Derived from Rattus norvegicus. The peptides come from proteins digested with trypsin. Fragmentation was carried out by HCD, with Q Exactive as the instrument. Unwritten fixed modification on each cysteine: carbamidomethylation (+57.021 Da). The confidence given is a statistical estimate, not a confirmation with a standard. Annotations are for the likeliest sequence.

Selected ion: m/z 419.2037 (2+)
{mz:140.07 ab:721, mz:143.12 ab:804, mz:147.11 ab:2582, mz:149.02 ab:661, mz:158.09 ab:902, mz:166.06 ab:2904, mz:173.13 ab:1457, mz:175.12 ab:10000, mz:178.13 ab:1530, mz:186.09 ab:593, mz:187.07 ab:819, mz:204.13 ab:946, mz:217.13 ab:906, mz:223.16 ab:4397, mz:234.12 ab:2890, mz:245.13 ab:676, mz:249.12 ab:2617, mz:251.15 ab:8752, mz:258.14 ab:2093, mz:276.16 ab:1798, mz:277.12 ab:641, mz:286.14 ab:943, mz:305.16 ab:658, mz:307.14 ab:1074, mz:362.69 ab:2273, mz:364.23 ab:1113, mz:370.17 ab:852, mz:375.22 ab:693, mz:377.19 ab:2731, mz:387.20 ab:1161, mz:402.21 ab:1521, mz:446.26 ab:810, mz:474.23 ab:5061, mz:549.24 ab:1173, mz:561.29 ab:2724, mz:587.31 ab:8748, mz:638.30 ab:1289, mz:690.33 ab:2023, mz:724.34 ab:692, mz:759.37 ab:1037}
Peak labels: y_1 = 147.11, a_2 = 249.12, y_2-H2O = 258.14, y_2 = 276.16, b_2 = 277.12, y_3 = 375.22, y_4 = 446.26, y_5 = 561.29, y_6 = 690.33
Proposed peptide: FEDAVEK
Reliability: high
Chemical formula: C37H56N8O14
Calculated monoisotopic mass: 836.3916 Da
Backbone bonds with an ion: 6 of 6
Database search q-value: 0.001
Protein: Coatomer subunit alpha (Copa, G3V6T1)
Protein positions: 1025-1031
Taxon: Rattus norvegicus
Precursor neutral mass: 836.393 Da
Residues whose order the peaks leave open: none
Likely co-fragmented peptide: LHISPDR, charge 2, m/z 419.23; its peaks: y_1 = 175.12, b_2 = 251.15, b_3 = 364.23, y_3 = 387.20, y_4 = 474.23, y_5 = 587.31